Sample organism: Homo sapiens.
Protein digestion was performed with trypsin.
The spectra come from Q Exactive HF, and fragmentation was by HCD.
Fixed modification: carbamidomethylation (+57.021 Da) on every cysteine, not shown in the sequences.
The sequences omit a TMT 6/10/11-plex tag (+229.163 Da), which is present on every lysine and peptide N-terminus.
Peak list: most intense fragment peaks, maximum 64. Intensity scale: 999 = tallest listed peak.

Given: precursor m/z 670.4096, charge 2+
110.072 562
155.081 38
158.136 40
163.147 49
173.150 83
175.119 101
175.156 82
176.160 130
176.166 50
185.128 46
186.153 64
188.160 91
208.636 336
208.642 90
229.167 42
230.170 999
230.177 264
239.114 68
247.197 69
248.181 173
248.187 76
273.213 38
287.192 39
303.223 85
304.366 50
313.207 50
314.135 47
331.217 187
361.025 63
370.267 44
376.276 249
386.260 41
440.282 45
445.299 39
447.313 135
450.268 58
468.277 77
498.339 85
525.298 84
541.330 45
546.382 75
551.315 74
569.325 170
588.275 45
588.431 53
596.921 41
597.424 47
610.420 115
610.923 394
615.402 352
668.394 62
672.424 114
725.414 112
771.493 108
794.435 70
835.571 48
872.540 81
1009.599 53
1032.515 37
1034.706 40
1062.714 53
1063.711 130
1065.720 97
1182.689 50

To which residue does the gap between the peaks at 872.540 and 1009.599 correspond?
Taking the difference yields 137.059, in agreement with histidine (H), residue mass 137.059.

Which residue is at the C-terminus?
Lysine, written K.

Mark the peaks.
110.072 immonium H
230.170 intact tag
303.223 a1
331.217 b1
376.276 y1
440.282 a2
447.313 y2
450.268 b2-H2O
468.277 b2
541.330 a3
546.382 y3
551.315 b3-H2O
569.325 b3
615.402 y4
668.394 b4
672.424 y5
725.414 b5
771.493 y6
794.435 b6
872.540 y7
1009.599 y8

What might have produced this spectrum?
THTVGS(-h2o)VAK (fairly high, 90%)

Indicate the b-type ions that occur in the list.
b1, b2, b3, b4, b5 and b6.

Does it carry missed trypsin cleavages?
Zero missed sites.

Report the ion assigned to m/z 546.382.
m/z 546.382: y3, the last 3 residues (VAK), charge 1+.